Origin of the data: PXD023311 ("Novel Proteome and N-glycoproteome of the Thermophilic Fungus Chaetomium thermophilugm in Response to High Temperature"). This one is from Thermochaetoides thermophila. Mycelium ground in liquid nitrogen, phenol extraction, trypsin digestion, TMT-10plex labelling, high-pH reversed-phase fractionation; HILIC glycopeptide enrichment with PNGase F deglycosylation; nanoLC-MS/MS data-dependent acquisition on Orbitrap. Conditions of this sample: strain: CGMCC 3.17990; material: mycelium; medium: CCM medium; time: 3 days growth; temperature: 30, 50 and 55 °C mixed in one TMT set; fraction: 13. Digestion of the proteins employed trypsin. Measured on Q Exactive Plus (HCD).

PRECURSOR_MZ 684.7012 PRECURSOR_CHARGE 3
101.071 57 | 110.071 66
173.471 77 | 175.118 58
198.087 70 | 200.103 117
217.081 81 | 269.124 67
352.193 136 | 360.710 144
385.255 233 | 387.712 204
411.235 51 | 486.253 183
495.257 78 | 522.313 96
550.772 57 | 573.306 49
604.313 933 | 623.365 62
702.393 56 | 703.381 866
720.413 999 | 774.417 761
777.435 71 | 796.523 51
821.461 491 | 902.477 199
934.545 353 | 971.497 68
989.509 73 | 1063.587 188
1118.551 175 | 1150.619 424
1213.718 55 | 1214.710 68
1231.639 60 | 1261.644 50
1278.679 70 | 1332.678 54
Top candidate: [TMT6plex]-SATDVAQSELTPTHPIR - 0.99
Modified residues: a TMT 6/10/11-plex tag on the N-terminus; Calculated mass: 2051.0850 Da; Precursor mass error: -1.6 ppm; Bonds covered: 12 of 16; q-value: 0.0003; From protein: 14-3-3 domain-containing protein (CTHT_0054160, G0SBN0); Residues: 155-171; Organism: Chaetomium thermophilum; Residues the ladder does not order: S1-D4, P15-I16
Explained peaks: imm. Q at 101.071; imm. H at 110.071; y1+ at 175.118; AQ internal at 200.103; TD internal at 217.081; y6-NH3++ at 352.193; y6++ at 360.710; y3+ at 385.255; y7++ at 411.235; y4+ at 522.313; b4+ at 604.313; y5+ at 623.365; b5+ at 703.381; y6+ at 720.413; b6+ at 774.417; y7+ at 821.461; b7+ at 902.477; y8+ at 934.545; b8-H2O+ at 971.497; b8+ at 989.509; y9+ at 1063.587; b9+ at 1118.551; y10+ at 1150.619; b10+ at 1231.639; y11-NH3+ at 1261.644; y11+ at 1278.679; b11+ at 1332.678